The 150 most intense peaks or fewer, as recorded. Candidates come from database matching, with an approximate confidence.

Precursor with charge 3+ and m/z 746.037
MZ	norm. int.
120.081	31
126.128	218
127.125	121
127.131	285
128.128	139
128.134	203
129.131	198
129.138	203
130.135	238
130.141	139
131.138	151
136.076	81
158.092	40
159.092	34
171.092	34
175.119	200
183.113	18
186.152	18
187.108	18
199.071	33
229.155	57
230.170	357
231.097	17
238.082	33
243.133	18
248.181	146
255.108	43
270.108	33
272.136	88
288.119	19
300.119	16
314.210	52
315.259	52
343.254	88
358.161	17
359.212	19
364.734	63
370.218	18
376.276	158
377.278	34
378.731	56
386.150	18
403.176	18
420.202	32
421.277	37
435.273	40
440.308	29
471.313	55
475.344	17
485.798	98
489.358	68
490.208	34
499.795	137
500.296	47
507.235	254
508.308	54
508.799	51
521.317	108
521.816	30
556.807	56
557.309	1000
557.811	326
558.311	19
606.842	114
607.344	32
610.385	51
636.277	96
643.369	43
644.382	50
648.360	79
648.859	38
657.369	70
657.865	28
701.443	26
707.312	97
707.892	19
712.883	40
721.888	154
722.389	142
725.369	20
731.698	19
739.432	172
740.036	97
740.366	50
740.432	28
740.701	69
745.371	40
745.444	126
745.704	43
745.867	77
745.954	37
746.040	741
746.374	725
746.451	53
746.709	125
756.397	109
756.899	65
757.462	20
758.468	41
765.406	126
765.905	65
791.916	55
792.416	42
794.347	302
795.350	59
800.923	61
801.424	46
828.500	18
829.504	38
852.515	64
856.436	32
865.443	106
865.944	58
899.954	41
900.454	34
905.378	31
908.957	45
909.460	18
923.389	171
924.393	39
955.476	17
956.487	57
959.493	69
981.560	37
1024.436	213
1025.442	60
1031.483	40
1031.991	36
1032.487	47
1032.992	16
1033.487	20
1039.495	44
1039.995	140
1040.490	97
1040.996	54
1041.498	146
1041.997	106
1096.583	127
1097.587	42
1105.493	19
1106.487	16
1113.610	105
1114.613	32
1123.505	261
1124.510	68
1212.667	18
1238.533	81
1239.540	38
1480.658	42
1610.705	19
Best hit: (tmt)-LQRELEDVTESAESMNR, fairly high
PTMs: a TMT 6/10/11-plex tag on the N-terminus | Formula: C88[13C]4H155N26[15N]O35S | Calculated monoisotopic mass: 2235.1004 Da | Intensity explained: 78% | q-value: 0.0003 | Protein match: Myosin-14 (MYH14, Q7Z406) | Order taken from the database: M15-N16
Peak labels: 557.309 -> b7^2+; 746.040 -> p^3+; 746.374 -> p^3+ isotope; 230.170 -> intact tag; 557.811 -> b7^2+ isotope; 794.347 -> y7; 127.131 -> tag reporter; 1123.505 -> y10; 507.235 -> y4; 130.135 -> tag reporter; 126.128 -> tag reporter; 1024.436 -> y9; 128.134 -> tag reporter; 129.138 -> tag reporter; 175.119 -> y1; 129.131 -> tag reporter; 739.432 -> b4-NH3; 923.389 -> y8; 721.888 -> b10^2+; 131.138 -> tag reporter; 722.389 -> b10^2+ isotope; 128.128 -> tag reporter; 130.141 -> tag reporter; 499.795 -> b6^2+; 1096.583 -> b7-NH3; 765.406 -> b11^2+; 746.709 -> p^3+ 2nd isotope; 127.125 -> tag reporter; 606.842 -> b8^2+; 756.397 -> b11-H2O^2+; 865.443 -> b13^2+; 1113.610 -> b7; 740.036 -> p-H2O^3+; 707.312 -> y6; 636.277 -> y5; 272.136 -> y2-NH3; 343.254 -> b1; 1238.533 -> y11; 648.360 -> b9-H2O^2+; 657.369 -> b9^2+; 740.701 -> p-H2O^3+ 2nd isotope; 1124.510 -> y10 isotope; 756.899 -> b11-H2O^2+ isotope; 765.905 -> b11^2+ isotope; 852.515 -> b5-NH3; 800.923 -> b12^2+; 1025.442 -> y9 isotope; 795.350 -> y7 isotope; 865.944 -> b13^2+ isotope; 378.731 -> b4^2+; 471.313 -> b2; 791.916 -> b12-H2O^2+; 314.210 -> b3^2+; 315.259 -> a1; 610.385 -> b3-NH3; 740.366 -> p-H2O^3+ isotope; 500.296 -> b6^2+ isotope; 801.424 -> b12^2+ isotope; 908.957 -> b14^2+; 792.416 -> b12-H2O^2+ isotope; 1480.658 -> y13; 1097.587 -> b7-NH3 isotope; 899.954 -> b14-H2O^2+; 435.273 -> b5^2+; 712.883 -> b10-H2O^2+; 158.092 -> y1-NH3; 924.393 -> y8 isotope; 1239.540 -> y11 isotope; 648.859 -> b9-H2O^2+ isotope; 981.560 -> b6-NH3; 490.208 -> y4-NH3; 900.454 -> b14-H2O^2+ isotope; 270.108 -> internal ESA-H2O; 856.436 -> b13-H2O^2+; 1114.613 -> b7 isotope; 420.202 -> y3; 607.344 -> b8^2+ isotope; 905.378 -> y8-H2O; 657.865 -> b9^2+ isotope; 740.432 -> b4-NH3 isotope; 1105.493 -> y10-H2O; 288.119 -> internal ESA; 558.311 -> b7^2+ 2nd isotope; 403.176 -> y3-NH3; 243.133 -> internal EL; 370.218 -> b4-NH3^2+; 909.460 -> b14^2+ isotope; 231.097 -> internal TE; 358.161 -> internal LED; 1106.487 -> y10-H2O isotope

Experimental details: Sampled organism(s): Homo sapiens. For digestion, trypsin was used. Instrument and fragmentation method: Q Exactive, HCD.